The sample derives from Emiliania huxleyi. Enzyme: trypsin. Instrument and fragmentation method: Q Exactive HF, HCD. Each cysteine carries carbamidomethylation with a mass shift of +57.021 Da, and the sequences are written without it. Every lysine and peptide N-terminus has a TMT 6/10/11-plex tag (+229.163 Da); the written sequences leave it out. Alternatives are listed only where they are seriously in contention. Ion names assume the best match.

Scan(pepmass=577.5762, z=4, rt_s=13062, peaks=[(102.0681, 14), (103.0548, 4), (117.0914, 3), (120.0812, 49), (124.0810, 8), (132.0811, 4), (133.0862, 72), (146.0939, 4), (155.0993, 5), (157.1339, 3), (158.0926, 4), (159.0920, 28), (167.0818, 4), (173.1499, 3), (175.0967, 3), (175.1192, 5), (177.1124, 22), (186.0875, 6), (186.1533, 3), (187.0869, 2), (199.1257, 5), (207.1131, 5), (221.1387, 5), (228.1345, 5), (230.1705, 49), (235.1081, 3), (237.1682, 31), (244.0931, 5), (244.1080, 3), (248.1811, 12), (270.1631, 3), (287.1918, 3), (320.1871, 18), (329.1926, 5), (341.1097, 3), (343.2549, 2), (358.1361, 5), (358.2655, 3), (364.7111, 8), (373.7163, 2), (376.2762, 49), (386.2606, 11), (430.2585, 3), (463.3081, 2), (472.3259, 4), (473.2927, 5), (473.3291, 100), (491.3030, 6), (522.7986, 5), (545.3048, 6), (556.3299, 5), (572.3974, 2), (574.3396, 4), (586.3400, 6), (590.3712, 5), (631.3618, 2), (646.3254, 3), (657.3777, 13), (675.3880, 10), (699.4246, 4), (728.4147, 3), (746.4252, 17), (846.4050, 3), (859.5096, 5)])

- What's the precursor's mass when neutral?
  Neutral mass = 4 × (m/z − 1.00728) = 2306.276 Da.

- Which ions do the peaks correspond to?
  y1 +K (376.28), y2 +P (473.33), y2^2 (237.17), y3 +V (572.40), b1 +G (287.19), b2 +V (386.26), b3 +S (473.29), b4 +T (574.34), b5 +T (675.39), b6 +A (746.43), b7 +L (859.51), b4-H2O (556.33), b5-H2O (657.38), b6-H2O (728.41), a2 (358.27), internal NA-CO (158.09), internal NA (186.09), internal SF-CO (207.11), internal LN (228.13), internal SF (235.11), internal AGD (244.09), internal NAGD (358.14), imm(F) (120.08), imm(W) (159.09), intact tag (230.17)

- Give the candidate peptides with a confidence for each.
  GVSTTALNAGDVWSFVPK
How sure: 0.99
Next best: n/a

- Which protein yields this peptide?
  H(+)-transporting two-sector ATPase (ATPVA, R1FNW2), residues 111 to 128 (not unique: other genes encoding it, 1).

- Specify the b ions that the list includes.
  b1, b2, b3, b4, b5, b6 and b7.